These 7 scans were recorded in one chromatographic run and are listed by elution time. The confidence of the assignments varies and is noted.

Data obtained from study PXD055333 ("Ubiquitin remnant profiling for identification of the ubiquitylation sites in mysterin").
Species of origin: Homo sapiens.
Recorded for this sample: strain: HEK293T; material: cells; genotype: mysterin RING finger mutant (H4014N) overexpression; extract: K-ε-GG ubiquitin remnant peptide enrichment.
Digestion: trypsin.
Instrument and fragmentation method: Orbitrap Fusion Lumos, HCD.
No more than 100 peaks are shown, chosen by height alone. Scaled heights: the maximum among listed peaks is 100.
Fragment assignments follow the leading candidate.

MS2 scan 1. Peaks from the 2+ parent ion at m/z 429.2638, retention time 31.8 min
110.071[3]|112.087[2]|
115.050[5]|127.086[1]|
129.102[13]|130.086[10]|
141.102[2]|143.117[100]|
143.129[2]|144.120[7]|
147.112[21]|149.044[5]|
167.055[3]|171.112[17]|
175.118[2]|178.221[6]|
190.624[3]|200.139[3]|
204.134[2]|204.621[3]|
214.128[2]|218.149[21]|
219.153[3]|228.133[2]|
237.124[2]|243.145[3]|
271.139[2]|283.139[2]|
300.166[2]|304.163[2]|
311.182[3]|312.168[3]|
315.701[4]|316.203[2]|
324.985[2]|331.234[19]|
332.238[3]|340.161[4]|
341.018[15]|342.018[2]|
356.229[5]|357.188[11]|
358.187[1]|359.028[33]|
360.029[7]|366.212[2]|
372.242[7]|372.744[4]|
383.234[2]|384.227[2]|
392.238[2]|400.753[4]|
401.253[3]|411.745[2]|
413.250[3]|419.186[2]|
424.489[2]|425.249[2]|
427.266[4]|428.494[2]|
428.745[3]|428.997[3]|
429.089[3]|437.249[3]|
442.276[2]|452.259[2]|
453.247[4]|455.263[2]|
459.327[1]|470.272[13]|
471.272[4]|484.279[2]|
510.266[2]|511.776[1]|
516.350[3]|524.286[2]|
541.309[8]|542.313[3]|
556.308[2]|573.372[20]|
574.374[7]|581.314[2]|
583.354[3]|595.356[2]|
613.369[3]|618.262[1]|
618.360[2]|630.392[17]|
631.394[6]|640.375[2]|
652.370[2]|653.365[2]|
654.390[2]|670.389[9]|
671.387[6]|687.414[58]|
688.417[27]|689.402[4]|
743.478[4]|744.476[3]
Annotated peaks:
147.112 → y1
218.149 → y2
331.234 → y3
573.372 → y4
687.414 → y5
400.753 → y6++
171.112 → b2
640.375 → b5
129.102 → y1-H2O
130.086 → y1-NH3
200.139 → y2-H2O
670.389 → y5-NH3
392.238 → y6-NH3++
510.266 → b4-NH3
143.117 → a2
228.133 → int LN
356.229 → int K(gg)L
357.188 → int NK(gg)
427.266 → int K(gg)LA
470.272 → int LNK(gg)
541.309 → int NK(gg)LA
583.354 → int LNK(gg)L
144.120 → a2 M+1
219.153 → y2 M+1
332.238 → y3 M+1
401.253 → y6++ M+1
471.272 → int LNK(gg) M+1
542.313 → int NK(gg)LA M+1
574.374 → y4 M+1
671.387 → y5-NH3 M+1
688.417 → y5 M+1
Assignment: GLNK(gg)LAK
Est. probability: 0.90
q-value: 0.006; Observed mass: 856.513 Da

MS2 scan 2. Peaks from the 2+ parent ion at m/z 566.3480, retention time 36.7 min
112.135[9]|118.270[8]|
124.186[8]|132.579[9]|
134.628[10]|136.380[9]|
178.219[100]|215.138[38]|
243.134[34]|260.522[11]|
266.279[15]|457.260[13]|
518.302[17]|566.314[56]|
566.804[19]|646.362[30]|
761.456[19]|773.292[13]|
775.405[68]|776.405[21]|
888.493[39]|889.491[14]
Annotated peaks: -
Assignment: unassigned
Observed mass: 1130.681 Da

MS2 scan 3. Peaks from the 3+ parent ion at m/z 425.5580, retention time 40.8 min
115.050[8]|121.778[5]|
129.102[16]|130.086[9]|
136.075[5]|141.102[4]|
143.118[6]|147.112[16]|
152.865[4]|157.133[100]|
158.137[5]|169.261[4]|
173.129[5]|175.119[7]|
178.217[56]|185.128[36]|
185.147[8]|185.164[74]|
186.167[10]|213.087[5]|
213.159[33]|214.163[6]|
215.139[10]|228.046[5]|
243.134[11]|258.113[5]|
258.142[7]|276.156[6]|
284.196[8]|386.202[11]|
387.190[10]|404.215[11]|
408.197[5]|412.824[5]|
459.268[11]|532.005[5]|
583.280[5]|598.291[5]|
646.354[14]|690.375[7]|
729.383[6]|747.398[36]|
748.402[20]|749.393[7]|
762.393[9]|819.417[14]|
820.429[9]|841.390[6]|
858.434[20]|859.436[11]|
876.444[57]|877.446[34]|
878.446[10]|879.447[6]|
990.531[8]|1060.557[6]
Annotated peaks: -
Assignment: unassigned
Observed mass: 1273.652 Da

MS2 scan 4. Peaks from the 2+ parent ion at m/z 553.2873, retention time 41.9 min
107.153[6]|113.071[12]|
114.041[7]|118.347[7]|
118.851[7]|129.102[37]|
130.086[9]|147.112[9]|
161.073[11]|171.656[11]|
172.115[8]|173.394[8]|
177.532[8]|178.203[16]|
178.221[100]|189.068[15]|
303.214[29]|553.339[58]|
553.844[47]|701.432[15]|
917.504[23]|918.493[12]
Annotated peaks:
303.214 → y2
701.432 → y6
917.504 → y8
189.068 → b2
161.073 → a2
Assignment: GMSEALVDKR
Est. probability: 0.75
Observed mass: 1104.560 Da

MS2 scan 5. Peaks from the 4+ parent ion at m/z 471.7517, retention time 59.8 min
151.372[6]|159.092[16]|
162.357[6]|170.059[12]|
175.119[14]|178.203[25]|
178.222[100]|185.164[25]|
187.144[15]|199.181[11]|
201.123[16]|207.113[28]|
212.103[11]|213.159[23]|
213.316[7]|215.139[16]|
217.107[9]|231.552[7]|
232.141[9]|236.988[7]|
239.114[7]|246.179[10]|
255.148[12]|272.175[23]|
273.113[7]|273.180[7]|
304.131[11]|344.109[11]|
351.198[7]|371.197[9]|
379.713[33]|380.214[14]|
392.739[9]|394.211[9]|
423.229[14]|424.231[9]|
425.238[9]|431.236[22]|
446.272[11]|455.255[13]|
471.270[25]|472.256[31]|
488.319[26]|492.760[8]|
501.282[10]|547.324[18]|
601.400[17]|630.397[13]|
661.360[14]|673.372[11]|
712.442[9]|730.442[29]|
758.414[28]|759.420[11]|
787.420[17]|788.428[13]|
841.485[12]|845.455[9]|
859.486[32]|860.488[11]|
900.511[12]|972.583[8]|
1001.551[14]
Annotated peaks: -
Assignment: no confident match
Observed mass: 1882.978 Da

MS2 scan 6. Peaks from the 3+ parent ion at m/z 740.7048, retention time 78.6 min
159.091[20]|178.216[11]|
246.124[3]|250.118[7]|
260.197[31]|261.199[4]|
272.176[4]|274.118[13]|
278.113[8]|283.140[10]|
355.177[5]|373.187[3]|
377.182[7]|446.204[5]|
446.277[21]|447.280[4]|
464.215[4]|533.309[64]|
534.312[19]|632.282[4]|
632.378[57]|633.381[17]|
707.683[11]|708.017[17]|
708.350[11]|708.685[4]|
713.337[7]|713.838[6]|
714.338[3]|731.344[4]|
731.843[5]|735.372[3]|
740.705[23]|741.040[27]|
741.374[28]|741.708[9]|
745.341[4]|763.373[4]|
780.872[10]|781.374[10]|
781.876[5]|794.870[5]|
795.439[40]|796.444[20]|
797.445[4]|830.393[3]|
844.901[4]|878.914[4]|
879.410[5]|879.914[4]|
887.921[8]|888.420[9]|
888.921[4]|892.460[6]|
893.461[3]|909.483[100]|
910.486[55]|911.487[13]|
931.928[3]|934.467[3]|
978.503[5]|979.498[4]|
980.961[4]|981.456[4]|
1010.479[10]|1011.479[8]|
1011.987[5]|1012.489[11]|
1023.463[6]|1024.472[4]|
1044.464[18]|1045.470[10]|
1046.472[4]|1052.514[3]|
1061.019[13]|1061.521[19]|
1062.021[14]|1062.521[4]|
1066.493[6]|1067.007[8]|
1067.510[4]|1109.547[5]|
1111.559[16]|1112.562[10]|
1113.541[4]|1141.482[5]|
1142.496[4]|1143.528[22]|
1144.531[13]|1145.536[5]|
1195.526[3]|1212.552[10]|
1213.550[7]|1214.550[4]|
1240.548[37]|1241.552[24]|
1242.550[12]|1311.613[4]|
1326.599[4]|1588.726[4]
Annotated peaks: -
Assignment: none found
Observed mass: 2219.093 Da

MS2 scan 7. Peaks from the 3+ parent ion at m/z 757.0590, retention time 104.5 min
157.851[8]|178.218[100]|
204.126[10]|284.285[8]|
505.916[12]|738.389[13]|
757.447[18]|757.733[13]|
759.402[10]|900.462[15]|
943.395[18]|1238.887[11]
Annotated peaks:
943.395 → y8
900.462 → y16++
Assignment: K(gg)NIVSLLLSMLGHDEDNTR
Est. probability: 0.60
Observed mass: 2268.155 Da